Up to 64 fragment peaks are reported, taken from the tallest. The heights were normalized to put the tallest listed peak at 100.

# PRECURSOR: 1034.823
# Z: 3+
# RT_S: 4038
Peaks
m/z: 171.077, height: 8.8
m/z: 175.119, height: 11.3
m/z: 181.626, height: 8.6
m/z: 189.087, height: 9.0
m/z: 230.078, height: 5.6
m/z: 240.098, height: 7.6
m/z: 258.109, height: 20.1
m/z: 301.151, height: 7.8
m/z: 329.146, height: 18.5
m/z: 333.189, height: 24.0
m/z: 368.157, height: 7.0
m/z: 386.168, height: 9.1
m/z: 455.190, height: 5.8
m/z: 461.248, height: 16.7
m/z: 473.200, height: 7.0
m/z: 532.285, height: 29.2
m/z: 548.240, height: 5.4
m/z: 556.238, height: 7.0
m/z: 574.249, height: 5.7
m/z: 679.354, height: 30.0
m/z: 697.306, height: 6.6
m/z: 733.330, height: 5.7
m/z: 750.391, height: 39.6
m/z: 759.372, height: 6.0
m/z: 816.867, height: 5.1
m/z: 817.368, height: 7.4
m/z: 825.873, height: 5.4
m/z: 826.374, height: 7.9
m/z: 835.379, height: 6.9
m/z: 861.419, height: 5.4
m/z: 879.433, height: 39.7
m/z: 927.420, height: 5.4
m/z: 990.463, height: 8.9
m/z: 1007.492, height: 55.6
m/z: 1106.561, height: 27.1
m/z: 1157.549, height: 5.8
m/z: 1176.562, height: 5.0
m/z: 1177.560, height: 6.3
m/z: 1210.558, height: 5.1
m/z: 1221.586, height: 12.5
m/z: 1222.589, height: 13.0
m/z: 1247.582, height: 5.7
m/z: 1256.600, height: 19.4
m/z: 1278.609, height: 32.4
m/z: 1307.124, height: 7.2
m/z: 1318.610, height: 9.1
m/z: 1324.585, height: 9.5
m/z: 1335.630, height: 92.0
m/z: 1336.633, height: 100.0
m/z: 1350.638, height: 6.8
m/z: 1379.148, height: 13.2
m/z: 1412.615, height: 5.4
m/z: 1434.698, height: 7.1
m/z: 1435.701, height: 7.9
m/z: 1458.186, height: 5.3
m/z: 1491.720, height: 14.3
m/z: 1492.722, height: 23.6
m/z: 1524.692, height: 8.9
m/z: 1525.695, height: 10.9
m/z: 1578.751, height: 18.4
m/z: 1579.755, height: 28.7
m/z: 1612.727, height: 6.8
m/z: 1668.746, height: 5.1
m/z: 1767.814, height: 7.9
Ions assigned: y1 +R 175.119, y3 +GT 333.189, y4 +Q 461.248, y5 +A 532.285, y6 +F 679.354, y7 +A 750.391, y8 +E 879.433, y9 +Q 1007.492, y10 +V 1106.561, y11 +D 1221.586, y12 +G 1278.609, y13 +G 1335.630, y14 +V 1434.698, y15 +G 1491.720, y16 +S 1578.751, b2 +ST 189.087, b10 927.420, b14 1324.585, b16 +SL 1524.692, b18 +SG 1668.746, b19 +V 1767.814, y8-H2O 861.419, y9-NH3 990.463, y13-NH3 1318.610, y25-NH3^2 1247.582, b2-H2O 171.077, b3-H2O 258.109, b4-H2O 329.146, b5-H2O 386.168, b6-H2O 473.200, b7-H2O 574.249, b15-H2O^2 697.306, b18-H2O^2 825.873, internal-GGD 230.078, internal-SGVG 301.151, b18-H2O^2 isotope 826.374, y11 isotope 1222.589, y13 isotope 1336.633, y14 isotope 1435.701, y15 isotope 1492.722, b16 isotope 1525.695, y16 isotope 1579.755
Proposed peptide: STSAGSTPTHGPQDSLSGVGGDVQEAFAQGTR (prob. 99%)
Modified residues: none | Calculated mass: 3101.4286 Da | Explained intensity: 84% | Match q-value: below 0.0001 | Neutral mass: 3101.447 Da | Order not fixed by the main ion series: S1-T2, S3-H10, G11-D14, S15-L16, G30-T31

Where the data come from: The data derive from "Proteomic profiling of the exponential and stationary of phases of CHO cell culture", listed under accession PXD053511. Sample: Cricetulus griseus. Recorded for this sample: strain: CHO-K1GS (non-antibody producing); material: cell pellet; medium: CD FortiCHO with 4 mM L-glutamine; treatment: cycloheximide before harvest; dose: 100 µg/ml for 5 min; time: 96 h (exponential phase). The proteins had been digested by trypsin. Fragment spectra were generated by HCD and measured on Orbitrap Eclipse.